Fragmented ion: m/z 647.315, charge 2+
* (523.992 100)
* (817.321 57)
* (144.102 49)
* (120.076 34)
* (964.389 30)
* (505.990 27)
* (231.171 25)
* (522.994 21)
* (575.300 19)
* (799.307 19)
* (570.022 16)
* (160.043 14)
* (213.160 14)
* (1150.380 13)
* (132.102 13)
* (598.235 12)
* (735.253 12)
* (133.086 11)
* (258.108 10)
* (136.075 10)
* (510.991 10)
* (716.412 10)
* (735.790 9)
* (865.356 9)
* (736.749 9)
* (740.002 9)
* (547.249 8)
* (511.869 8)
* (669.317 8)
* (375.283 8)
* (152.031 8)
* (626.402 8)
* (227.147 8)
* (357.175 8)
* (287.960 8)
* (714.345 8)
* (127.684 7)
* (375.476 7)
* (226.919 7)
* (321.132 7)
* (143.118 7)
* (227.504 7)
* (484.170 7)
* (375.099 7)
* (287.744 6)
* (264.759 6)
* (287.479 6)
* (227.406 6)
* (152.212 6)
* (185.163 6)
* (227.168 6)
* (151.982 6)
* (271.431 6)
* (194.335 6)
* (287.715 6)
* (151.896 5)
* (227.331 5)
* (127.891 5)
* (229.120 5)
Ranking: {"QEVEESDFVVL": "99%"}
PTMs: none
Monoisotopic mass: 1292.6136 Da
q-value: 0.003
Neutral mass: 1292.615 Da
Fragment assignments: y1 +L at 132.10 | y2 +V at 231.17 | b2 +QE at 258.11 | b3 +V at 357.18 | b7 at 817.32 | b8 +F at 964.39 | y2-H2O at 213.16 | b5-NH3 at 598.24 | b7-H2O at 799.31

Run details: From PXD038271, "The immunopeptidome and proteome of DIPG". Organism: Homo sapiens. Take into account that no protease digestion was applied to these peptides.